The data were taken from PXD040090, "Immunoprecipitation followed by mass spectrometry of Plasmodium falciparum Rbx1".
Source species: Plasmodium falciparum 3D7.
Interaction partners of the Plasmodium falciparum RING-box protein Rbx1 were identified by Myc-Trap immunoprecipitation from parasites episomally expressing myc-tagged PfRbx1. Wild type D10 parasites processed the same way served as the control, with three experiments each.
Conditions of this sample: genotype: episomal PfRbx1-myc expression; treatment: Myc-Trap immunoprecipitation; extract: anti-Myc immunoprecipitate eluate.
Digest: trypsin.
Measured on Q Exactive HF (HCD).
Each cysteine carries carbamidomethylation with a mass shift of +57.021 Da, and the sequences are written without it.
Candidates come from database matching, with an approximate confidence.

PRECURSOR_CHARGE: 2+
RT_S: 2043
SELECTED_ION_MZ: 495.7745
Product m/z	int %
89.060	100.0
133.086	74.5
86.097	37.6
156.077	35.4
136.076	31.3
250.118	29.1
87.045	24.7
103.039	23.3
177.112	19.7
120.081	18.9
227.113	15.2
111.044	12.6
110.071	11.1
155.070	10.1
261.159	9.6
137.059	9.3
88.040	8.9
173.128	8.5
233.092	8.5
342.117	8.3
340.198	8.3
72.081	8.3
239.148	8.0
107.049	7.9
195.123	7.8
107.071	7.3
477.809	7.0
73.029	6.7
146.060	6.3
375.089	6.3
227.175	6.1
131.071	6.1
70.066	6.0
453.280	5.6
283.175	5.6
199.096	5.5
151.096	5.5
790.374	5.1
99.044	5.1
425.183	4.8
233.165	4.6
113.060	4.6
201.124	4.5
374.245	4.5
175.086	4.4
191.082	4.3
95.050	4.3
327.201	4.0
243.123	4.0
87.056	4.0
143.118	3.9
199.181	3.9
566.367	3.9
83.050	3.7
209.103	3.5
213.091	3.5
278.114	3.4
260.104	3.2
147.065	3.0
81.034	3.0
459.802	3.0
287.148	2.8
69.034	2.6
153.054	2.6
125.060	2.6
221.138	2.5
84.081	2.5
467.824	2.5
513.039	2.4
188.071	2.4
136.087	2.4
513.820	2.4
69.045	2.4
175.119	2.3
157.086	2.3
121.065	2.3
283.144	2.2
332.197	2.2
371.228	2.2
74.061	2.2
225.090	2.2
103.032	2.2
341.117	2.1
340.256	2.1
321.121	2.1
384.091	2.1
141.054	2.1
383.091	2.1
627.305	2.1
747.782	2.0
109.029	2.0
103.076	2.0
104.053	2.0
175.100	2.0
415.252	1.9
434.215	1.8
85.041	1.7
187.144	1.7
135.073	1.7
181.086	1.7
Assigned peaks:
86.10: imm(L/I)
156.08: y1
136.08: imm(Y)
250.12: a2
120.08: imm(F)
227.11: y2
110.07: imm(H)
340.20: y3
453.28: y4
425.18: b3
374.25: int FLI
87.06: a1
566.37: y5
209.10: y2-18
278.11: b2
260.10: b2-18
Leading candidate: NYFLILAH (0.75); else other (0.25)
Neutral mass: 989.534 Da